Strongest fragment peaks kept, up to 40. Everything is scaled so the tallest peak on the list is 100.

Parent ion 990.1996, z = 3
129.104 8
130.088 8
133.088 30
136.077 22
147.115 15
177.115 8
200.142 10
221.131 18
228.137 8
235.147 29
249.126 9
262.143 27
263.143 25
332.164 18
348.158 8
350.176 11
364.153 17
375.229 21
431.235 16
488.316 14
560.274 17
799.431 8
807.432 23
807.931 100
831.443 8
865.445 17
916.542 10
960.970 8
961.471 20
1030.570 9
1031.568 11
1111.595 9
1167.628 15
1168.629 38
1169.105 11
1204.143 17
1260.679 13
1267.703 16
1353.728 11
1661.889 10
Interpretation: YVSVIANGGYLVAPHIVGALTQGQPNSDK
Conf.: 90%
Modified residues: none | Formula: C133H210N36O41 | Calculated monoisotopic mass: 2967.5454 Da | Precursor mass error: +10.6 ppm | Measured neutral mass: 2967.577 Da
Ions assigned: {"235.147": "a2", "262.143": "y2", "263.143": "b2", "136.077": "immonium Y", "332.164": "b3-H2O", "1204.143": "y24++", "560.274": "y5", "431.235": "b4-H2O", "147.115": "y1", "1260.679": "y25++", "1353.728": "y27++", "350.176": "b3", "1661.889": "y16", "1111.595": "y22++", "129.104": "y1-H2O", "831.443": "y16++", "228.137": "internal VGA", "130.088": "y1-NH3"}
Probably mixed in: TFDPSYVHDGAWLLLDK [z=2] - b2 249.126, b3 364.153, y3 375.229, y4 488.316, y9 1030.570, y10 1167.628

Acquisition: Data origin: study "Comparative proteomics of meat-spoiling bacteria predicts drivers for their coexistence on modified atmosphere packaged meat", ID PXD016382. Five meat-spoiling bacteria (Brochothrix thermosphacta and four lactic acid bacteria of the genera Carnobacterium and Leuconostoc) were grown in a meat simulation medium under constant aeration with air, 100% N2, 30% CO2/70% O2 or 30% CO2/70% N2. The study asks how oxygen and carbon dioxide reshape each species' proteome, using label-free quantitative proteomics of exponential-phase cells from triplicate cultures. Conditions of this sample: material: bacterial cells; medium: meat simulation medium; time: exponential growth phase. Protease for the digest: trypsin. Spectra from Q Exactive HF-X, fragmentation method HCD.